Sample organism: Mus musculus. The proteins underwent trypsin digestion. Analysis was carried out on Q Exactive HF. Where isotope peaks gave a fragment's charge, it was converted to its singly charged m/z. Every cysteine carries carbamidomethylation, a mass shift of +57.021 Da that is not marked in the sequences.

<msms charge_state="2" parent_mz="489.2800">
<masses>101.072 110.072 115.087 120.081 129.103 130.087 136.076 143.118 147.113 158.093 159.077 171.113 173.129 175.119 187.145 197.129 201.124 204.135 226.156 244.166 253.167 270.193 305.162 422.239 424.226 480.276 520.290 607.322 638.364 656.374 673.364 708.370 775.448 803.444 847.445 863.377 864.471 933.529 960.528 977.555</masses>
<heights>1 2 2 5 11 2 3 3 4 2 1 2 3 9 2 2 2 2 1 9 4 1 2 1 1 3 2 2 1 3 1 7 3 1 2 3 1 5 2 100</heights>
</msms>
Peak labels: 175.119 -> y1 +R; 520.290 -> y4 +PTF; 607.322 -> y5 +S; 708.370 -> y6 +T; 864.471 -> y7 +R; 270.193 -> b2 +IR; 656.374 -> b6; 803.444 -> b7 +F; 158.093 -> y1-NH3; 305.162 -> y2-NH3; 847.445 -> y7-NH3; 424.226 -> y7-NH3++; 253.167 -> b2-NH3; 638.364 -> b6-H2O; 775.448 -> a7; 480.276 -> precursor-H2O++; 977.555 -> precursor; 120.081 -> imm(F)
Proposed peptide: IRTSPTFR
Match probability: 99%
PTMs: none
Molecular formula: C43H72N14O12
Calculated monoisotopic mass: 976.5454 Da
Explained intensity: 71%
Species: Mus musculus
Neutral mass: 976.545 Da